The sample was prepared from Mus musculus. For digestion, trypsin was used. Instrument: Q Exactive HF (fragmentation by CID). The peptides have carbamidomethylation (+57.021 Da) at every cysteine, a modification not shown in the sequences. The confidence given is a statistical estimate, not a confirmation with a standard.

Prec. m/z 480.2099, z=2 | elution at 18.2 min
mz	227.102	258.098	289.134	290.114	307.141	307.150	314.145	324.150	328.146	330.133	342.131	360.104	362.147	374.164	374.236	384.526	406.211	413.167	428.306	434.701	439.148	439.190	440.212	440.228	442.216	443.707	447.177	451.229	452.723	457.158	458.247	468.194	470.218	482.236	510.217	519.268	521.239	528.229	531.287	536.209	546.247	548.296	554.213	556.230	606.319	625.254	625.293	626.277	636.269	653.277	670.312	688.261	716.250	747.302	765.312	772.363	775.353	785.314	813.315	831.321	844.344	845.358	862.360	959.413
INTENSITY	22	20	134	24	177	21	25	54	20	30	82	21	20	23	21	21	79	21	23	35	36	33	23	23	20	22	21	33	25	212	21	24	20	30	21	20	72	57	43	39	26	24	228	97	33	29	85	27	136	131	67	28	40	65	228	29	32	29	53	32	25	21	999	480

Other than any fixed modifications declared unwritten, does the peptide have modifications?
No.

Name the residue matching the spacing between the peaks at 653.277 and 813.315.
Gap: 160.038 | Match: cysteine (C) with carbamidomethylation | Residue mass: 160.031

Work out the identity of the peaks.
862.360 = y7 | 959.413 = p | 554.213 = b5 | 765.312 = y6 | 457.158 = int. PEDD | 307.141 = y2 | 636.269 = y5 | 289.134 = y2-H2O | 653.277 = b6 | 342.131 = int. PED | 406.211 = y3 | 521.239 = y4 | 747.302 = y6-H2O | 324.150 = b3 | 813.315 = b7 | 536.209 = b5-H2O | 439.190 = b4 | 785.314 = a7 | 844.344 = y7-H2O | 290.114 = y2-NH3 | 227.102 = int. PE | 360.104 = int. EDD

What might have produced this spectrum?
- PPEDDVCK, probability 0.99